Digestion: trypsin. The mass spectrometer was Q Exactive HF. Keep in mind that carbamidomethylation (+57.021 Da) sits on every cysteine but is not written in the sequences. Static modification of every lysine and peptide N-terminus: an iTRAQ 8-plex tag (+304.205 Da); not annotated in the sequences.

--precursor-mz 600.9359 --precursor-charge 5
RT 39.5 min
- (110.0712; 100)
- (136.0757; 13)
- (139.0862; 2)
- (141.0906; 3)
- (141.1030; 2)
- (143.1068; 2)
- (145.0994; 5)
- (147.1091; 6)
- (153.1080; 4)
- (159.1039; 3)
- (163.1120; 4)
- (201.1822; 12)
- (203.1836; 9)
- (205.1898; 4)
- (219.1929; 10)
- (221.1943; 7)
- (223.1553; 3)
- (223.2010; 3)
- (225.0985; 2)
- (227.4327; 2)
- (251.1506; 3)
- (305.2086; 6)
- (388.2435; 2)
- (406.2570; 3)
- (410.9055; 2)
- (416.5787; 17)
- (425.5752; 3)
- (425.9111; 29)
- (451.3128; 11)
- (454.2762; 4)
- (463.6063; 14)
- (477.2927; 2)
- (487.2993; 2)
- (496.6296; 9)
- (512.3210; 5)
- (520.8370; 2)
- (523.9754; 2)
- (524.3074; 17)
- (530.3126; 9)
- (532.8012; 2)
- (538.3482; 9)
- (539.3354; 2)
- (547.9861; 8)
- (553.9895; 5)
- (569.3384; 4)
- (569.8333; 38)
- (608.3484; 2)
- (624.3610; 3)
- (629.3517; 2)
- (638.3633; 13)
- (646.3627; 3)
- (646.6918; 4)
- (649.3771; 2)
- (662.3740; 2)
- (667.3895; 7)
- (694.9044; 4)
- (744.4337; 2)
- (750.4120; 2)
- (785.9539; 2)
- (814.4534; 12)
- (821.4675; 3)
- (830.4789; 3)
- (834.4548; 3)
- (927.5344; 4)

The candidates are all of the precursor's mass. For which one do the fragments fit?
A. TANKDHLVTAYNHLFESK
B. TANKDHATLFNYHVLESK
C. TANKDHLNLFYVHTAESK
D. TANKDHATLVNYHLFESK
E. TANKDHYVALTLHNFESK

Answer: A (TANKDHLVTAYNHLFESK).

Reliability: 99%
Fragment annotation: 110.0712 immonium H, 136.0757 immonium Y, 223.1553 HL-CO internal, 251.1506 HL internal, 305.2086 cleaved tag, 406.2570 b1, 425.9111 b6³⁺, 451.3128 y1, 463.6063 b7³⁺, 477.2927 b2, 496.6296 b8³⁺, 512.3210 b4²⁺, 530.3126 b9³⁺, 532.8012 y6²⁺, 538.3482 y2, 553.9895 b10³⁺, 569.8333 b5²⁺, 608.3484 b11³⁺, 629.3517 b6-H2O²⁺, 638.3633 b6²⁺, 646.3627 b12³⁺, 646.6918 b12³⁺+i, 649.3771 y3-H2O, 662.3740 NKD internal, 667.3895 y3, 694.9044 b7²⁺, 744.4337 b8²⁺, 785.9539 b9-H2O²⁺, 814.4534 y4, 821.4675 b10-H2O²⁺, 830.4789 b10²⁺, 927.5344 y5